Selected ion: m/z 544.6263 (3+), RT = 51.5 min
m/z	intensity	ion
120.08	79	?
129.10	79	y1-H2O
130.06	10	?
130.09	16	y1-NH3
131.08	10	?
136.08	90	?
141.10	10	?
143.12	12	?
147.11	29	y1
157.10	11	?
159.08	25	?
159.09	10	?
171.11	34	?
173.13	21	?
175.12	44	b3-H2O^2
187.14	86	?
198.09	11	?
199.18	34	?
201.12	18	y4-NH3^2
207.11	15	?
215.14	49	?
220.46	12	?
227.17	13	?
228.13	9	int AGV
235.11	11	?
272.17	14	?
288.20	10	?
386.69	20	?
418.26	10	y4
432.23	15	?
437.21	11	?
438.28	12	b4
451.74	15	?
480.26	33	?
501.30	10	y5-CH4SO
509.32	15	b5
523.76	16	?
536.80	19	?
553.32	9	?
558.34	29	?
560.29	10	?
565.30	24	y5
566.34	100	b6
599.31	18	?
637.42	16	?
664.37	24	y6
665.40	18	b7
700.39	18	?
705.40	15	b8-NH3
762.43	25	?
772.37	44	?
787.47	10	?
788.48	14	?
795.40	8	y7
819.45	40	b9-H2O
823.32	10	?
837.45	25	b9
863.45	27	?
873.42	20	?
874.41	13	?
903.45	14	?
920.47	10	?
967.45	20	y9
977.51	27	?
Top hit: RLPAAGVGDMVM(ox)ATVK 0.99
Theoretical neutral mass: 1630.8535 Da
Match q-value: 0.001
Source protein: Large ribosomal subunit protein uL14 (RPL23, P62829)
Position in protein: 51-66
Order not fixed by the main ion series: R1-A4, G8-D9, A13-V15

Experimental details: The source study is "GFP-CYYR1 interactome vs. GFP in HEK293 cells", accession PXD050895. The sample analysed here came from Homo sapiens. The sample: strain: HEK293; material: cell lysate; extract: GFP-Trap affinity pull-down. Proteolysis: trypsin. Fragmentation by HCD; spectra measured on Q Exactive HF-X.